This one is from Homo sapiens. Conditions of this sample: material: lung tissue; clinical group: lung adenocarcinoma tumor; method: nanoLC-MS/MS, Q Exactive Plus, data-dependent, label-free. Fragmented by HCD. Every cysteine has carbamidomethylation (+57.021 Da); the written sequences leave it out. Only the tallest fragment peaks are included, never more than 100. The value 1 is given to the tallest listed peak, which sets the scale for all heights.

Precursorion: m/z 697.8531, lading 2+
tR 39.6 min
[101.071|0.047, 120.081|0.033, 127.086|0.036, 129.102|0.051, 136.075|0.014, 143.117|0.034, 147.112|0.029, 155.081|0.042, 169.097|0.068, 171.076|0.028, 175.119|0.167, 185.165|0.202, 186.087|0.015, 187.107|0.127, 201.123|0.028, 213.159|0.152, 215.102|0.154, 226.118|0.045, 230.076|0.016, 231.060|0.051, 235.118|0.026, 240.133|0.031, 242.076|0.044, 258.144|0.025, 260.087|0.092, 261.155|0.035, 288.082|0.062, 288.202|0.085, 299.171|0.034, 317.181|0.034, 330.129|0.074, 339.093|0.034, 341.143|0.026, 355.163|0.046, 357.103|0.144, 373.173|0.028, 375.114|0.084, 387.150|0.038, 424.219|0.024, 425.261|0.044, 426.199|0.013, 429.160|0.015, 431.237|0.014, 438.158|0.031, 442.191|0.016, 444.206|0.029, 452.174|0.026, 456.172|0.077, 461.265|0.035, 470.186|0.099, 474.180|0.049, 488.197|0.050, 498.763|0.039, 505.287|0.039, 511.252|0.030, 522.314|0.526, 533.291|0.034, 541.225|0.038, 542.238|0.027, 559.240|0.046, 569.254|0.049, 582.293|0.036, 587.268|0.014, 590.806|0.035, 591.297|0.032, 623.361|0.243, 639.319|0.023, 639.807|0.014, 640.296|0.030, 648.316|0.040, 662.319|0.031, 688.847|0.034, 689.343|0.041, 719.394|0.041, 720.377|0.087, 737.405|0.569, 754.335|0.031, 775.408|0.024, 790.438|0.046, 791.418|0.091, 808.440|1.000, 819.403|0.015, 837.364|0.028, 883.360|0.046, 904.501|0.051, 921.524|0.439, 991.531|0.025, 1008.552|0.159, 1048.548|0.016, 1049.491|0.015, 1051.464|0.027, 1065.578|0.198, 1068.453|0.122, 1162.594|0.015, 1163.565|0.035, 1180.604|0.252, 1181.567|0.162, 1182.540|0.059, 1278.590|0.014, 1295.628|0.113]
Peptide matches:
#1 VDN[Deamidated]GSLANTPHLR (99%)
Calculated monoisotopic mass: 1393.6950 Da
Matched intensity: 71%
Cleavages seen: 12 of 12
Source protein: Decorin (DCN, P07585)
Fragment ions:
* 808.44 = y7
* 737.41 = y6
* 522.31 = y4
* 921.52 = y8
* 1180.60 = y11
* 623.36 = y5
* 1065.58 = y10
* 175.12 = y1
* 1008.55 = y9
* 215.10 = b2
* 187.11 = a2
* 1295.63 = y12
* 260.09 = internal-N[Deamidated]GS
* 791.42 = y7-NH3
* 720.38 = y6-NH3
* 288.20 = y2
* 375.11 = internal-DN[Deamidated]GS
* 456.17 = b5-H2O
* 330.13 = b3
* 288.08 = internal-DN[Deamidated]G
* 904.50 = y8-NH3
* 231.06 = internal-DN[Deamidated]
* 474.18 = b5
* 569.25 = b6-H2O
* 242.08 = internal-N[Deamidated]GS-H2O
* 425.26 = y3
* 689.34 = prec-NH3(2+)
* 719.39 = y6-H2O
* 648.32 = y12(2+)
* 505.29 = y4-NH3
* 387.15 = b4
* 582.29 = y11-NH3(2+)
* 461.27 = y8(2+)
* 590.81 = y11(2+)
* 533.29 = y10(2+)
* 688.85 = prec-H2O(2+)
* 299.17 = internal-LAN
* 240.13 = internal-GSL-H2O
* 754.34 = b8-H2O
* 640.30 = b7-H2O
* 201.12 = internal-SL
* 373.17 = internal-N[Deamidated]GSL
* 235.12 = internal-PH
* 258.14 = internal-GSL
* 991.53 = y9-NH3
* 639.32 = y12-H2O(2+)
* 1048.55 = y10-NH3
* 186.09 = internal-AN
* 1162.59 = y11-H2O
* 587.27 = b6
* 639.81 = y12-NH3(2+)